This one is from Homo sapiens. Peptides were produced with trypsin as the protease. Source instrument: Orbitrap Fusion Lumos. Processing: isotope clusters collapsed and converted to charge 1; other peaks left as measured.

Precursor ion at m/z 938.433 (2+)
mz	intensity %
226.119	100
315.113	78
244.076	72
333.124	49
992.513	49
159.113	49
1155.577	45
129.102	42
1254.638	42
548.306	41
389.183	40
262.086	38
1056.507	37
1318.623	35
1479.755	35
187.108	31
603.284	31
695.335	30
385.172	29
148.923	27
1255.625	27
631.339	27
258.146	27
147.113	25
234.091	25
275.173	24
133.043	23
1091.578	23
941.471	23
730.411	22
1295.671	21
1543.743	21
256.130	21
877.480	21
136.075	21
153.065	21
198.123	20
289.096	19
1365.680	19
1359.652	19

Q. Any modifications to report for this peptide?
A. Yes. Present: carbamidomethylation on C1 and oxidation on M11.

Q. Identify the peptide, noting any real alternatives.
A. {"C(+57.02)TAPQYVDFVM(+15.99)SSVQK": "99%"}

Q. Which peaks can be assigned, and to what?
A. y1-H2O (129.102) | a1 (133.043) | imm Y (136.075) | y1 (147.113) | internal SV-CO (159.113) | internal SV (187.108) | internal PQ-CO (198.123) | internal PQ (226.119) | a2 (234.091) | b2-H2O (244.076) | y2-NH3 (258.146) | b2 (262.086) | y2 (275.173) | b3-H2O (315.113) | b3 (333.124) | internal PQY (389.183) | y5 (548.306) | y6-CH4SO (631.339) | y6 (695.335) | y7-CH4SO (730.411) | y8-CH4SO (877.480) | y8 (941.471) | y9-CH4SO (992.513) | y9 (1056.507) | y10-CH4SO (1091.578) | y10 (1155.577) | y11-CH4SO (1254.638) | y11 (1318.623) | y13-CH4SO (1479.755) | y13 (1543.743)

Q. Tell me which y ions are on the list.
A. y1, y2, y5, y6, y8, y9, y10, y11 and y13.

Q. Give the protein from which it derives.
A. MOB kinase activator 2 (MOB2, Q70IA6), residues 105 to 120.